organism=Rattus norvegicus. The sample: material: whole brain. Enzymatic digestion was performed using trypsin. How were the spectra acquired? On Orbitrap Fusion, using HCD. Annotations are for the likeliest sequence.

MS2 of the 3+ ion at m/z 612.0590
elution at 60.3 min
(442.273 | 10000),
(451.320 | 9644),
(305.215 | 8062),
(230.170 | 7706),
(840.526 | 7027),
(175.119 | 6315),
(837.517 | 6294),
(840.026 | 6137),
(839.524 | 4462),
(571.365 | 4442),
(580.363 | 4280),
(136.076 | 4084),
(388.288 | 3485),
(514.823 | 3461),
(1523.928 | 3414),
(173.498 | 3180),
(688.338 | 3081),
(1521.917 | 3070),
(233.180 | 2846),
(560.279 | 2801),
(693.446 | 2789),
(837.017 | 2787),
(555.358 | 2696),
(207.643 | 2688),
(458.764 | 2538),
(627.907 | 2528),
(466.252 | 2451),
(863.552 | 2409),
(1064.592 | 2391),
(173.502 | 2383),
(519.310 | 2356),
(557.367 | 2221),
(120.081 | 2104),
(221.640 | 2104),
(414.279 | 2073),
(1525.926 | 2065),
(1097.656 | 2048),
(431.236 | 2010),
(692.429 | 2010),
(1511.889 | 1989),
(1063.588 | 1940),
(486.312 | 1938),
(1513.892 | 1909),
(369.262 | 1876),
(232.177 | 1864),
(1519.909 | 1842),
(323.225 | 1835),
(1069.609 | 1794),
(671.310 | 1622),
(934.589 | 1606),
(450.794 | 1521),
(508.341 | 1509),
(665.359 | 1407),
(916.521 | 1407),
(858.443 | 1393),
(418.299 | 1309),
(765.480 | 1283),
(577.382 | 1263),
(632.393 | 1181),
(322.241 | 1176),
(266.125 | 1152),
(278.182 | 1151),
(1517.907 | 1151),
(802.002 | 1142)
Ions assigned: y_1 +K[+304.2071] at 451.320; y_2 +E at 580.363; y_3 +L at 693.446; y_5 +GL at 863.552; y_6 +A at 934.589; y_7 +Y at 1097.656; b_1++ +[+304.2071]-K[+304.2071] at 369.262; b_2++ +Y at 450.794; b_3++ +A at 486.312; b_4++ +G at 514.823; b_5++ +L at 571.365; b_6++ +L at 627.907; b_7++ +E at 692.429; imm(Y) at 136.076; cleaved tag at 305.215
Top hit: [+304.2071]-K[+304.2071]YAGLLEK[+304.2071] (prob. 0.99)
Chemical formula: C67[13C]21H147N13[15N]6O21; Theoretical neutral mass: 1833.1546 Da; Intensity explained: 28%; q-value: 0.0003; Protein: Platelet-activating factor acetylhydrolase IB subunit alpha (Pafah1b1, P63004); Residues: 46-53; Stretches of unproven order: none